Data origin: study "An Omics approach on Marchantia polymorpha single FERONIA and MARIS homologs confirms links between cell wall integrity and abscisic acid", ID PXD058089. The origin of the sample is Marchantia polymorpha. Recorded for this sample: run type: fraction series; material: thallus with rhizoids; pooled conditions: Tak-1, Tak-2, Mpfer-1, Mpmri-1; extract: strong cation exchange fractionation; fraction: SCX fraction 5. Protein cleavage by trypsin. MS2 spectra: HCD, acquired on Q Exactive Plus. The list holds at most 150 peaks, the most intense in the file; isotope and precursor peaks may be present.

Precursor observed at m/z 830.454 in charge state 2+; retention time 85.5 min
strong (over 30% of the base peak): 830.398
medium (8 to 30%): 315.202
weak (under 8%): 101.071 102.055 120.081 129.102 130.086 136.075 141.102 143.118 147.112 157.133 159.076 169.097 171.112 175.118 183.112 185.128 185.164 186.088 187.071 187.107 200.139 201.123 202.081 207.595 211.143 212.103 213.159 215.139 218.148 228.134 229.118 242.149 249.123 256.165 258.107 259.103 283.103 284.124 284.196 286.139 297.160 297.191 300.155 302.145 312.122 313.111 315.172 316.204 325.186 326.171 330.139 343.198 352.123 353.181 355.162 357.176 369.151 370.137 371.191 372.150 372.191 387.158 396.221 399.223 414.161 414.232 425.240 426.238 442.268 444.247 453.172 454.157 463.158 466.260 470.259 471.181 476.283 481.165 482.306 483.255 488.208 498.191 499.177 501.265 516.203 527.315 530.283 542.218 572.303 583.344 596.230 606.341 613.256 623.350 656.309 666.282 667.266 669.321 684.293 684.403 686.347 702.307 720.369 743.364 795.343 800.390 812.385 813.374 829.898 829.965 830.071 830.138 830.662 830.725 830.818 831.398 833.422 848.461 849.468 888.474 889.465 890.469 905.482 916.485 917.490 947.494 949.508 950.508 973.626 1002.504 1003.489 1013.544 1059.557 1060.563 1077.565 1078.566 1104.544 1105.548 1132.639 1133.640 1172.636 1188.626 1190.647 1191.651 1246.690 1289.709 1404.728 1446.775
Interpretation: ALADVLQTPQFSTLR
Reliability: 99%
Modifications: none; Calculated mass: 1658.8992 Da; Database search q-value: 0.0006
Peak identities: 101.071: immonium Q | 120.081: immonium F | 157.133: a2+ | 175.118: y1+ | 185.128: b2+ | 256.165: b3+ | 343.198: a4+ | 353.181: b4-H2O+ | 371.191: b4+ | 372.191: b4+ 13C | 442.268: a5+ | 470.259: b5+ | 476.283: y4+ | 530.283: y9-H2O++ | 583.344: b6+ | 623.350: y5+ | 848.461: y7+ | 849.468: y7+ 13C | 949.508: y8+ | 950.508: y8+ 13C | 1059.557: y9-H2O+ | 1060.563: y9-H2O+ 13C | 1077.565: y9+ | 1078.566: y9+ 13C | 1172.636: y10-H2O+ | 1190.647: y10+ | 1191.651: y10+ 13C | 1289.709: y11+
Probably co-isolated: AGDDLQLGGLTFEAPR, charge 2, m/z 830.42; its peaks: 720.369: y6+ | 890.469: y8+ | 947.494: y9+ | 1188.626: y11+